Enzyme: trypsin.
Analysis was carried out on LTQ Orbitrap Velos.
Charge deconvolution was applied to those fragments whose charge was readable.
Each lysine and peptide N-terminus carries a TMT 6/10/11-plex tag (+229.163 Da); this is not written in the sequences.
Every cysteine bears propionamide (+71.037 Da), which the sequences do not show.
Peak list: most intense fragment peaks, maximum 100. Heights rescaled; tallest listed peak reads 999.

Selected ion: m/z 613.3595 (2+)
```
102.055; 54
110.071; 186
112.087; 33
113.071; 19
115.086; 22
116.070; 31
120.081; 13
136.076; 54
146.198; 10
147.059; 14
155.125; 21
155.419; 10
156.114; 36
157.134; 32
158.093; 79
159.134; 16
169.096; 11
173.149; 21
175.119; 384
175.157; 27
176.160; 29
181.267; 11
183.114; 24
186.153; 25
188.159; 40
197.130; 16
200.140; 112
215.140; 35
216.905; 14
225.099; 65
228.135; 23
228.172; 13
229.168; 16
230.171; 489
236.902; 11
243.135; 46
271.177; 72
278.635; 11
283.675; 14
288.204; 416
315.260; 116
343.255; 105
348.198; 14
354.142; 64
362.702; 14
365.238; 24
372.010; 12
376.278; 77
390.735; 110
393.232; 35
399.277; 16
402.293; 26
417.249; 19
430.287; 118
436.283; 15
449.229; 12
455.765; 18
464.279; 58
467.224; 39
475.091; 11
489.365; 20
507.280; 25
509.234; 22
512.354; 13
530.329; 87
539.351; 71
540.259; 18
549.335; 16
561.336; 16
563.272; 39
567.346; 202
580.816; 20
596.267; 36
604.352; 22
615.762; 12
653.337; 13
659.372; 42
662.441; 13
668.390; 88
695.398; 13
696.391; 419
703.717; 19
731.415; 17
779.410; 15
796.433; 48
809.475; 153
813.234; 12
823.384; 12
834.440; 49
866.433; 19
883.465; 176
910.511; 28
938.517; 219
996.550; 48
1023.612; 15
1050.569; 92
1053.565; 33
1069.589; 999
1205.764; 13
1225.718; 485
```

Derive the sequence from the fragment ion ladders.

Precursor m/z = 613.3595, charge = 2+, neutral mass = 1224.704 Da.

Stepping through the y ions from the C-terminus, beginning from water plus a proton (19.018):
y1 175.119: +156.101 = R
y2 288.204: +113.085 = L/I
y3 417.249: +129.045 = E
y4 530.329: +113.080 = L/I
y5 659.372: +129.043 = E
y6 796.433: +137.061 = H
y7 883.465: +87.032 = S
The last y ion falls 342.25 short of MH+, which corresponds to L/I with the terminal +229.16

b series, read from the N-terminus, beginning at a proton (1.007):
b1 343.255: +342.248 = L/I with the terminal +229.16
b2 430.287: +87.032 = S
b3 567.346: +137.059 = H
b4 696.391: +129.045 = E
b5 809.475: +113.084 = L/I
b6 938.517: +129.042 = E
From the last b ion up to MH+ less water: 269.18 = maybe L/I + R; order not shown

The match is the peptide LSHELELR. Its calculated mass is 1224.703 Da. Note that the steps do not separate L from I.

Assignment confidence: near certain, 99%
Peak labels:
102.055  imm(E)
110.071  imm(H)
112.087  imm(R-NH3)
158.093  y1-NH3+
175.119  y1+
215.140  internal-EL-CO
225.099  internal-SH
230.171  tag ion
243.135  internal-EL
271.177  y2-NH3+
288.204  y2+
315.260  a1+
343.255  b1+
354.142  internal-SHE
402.293  a2+
417.249  y3+
430.287  b2+
467.224  internal-SHEL
509.234  internal-HELE
530.329  y4+
539.351  a3+
549.335  b3-H2O+
567.346  b3+
604.352  parent-H2O++
659.372  y5+
668.390  a4+
696.391  b4+
779.410  y6-NH3+
796.433  y6+
809.475  b5+
866.433  y7-NH3+
883.465  y7+
938.517  b6+
1225.718  parent+